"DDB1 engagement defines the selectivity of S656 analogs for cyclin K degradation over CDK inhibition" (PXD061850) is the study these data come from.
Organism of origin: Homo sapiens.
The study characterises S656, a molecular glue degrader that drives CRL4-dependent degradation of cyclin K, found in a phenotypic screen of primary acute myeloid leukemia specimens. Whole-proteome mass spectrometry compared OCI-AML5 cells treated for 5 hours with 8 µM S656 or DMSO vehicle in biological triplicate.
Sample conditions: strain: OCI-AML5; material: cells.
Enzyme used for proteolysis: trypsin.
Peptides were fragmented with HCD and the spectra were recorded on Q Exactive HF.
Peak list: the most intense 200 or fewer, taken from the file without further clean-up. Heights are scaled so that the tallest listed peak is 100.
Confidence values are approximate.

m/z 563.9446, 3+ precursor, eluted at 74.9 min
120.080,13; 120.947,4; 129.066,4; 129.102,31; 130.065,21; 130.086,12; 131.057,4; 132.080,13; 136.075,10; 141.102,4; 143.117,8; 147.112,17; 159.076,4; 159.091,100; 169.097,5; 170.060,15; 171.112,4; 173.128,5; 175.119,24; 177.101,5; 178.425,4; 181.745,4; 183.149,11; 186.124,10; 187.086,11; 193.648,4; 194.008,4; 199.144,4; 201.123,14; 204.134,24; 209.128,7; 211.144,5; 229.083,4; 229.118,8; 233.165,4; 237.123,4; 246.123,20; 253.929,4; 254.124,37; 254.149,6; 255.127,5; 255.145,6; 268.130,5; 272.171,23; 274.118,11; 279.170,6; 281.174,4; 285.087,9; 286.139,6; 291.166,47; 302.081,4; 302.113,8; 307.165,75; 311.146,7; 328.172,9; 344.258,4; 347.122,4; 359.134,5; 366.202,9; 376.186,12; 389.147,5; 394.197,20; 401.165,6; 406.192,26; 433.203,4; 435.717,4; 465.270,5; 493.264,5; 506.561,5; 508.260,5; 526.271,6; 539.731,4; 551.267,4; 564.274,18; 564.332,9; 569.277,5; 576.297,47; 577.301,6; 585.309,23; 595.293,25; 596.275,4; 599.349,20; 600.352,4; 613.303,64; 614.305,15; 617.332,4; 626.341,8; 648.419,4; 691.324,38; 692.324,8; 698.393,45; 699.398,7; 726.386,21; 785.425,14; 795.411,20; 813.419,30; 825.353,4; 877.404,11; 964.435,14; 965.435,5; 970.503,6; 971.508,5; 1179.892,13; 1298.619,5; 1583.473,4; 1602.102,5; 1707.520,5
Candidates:
1) (+57.02)-NRPTSISWDGLDSGK, 70%
Neutral mass: 1688.812 Da
Ion assignments: 147.112 [y1] | 204.134 [y2] | 291.166 [y3] | 406.192 [y4] | 576.297 [y6] | 691.324 [y7] | 877.404 [y8] | 964.435 [y9] | 328.172 [b2] | 526.271 [b4] | 613.303 [b5] | 726.386 [b6] | 813.419 [b7] | 129.102 [y1-H2O] | 130.086 [y1-NH3] | 186.124 [y2-H2O] | 311.146 [b2-NH3] | 508.260 [b4-H2O] | 595.293 [b5-H2O] | 596.275 [b5-NH3] | 795.411 [b7-H2O] | 585.309 [a5] | 698.393 [a6] | 785.425 [a7] | 143.117 [GL-CO internal] | 171.112 [GL internal] | 173.128 [SI-CO internal] | 201.123 [SI internal] | 229.118 [LD internal] | 246.123 [SW-CO internal] | 268.130 [PTS-H2O internal] | 274.118 [SW internal] | 286.139 [PTS internal] | 302.113 [WD internal] | 359.134 [WDG internal] | 389.147 [SWD internal] | 401.165 [DGLD internal] | 159.091 [immonium W] | 577.301 [y6 13C] | 614.305 [b5 13C] | 692.324 [y7 13C] | 699.398 [a6 13C] | 965.435 [y9 13C]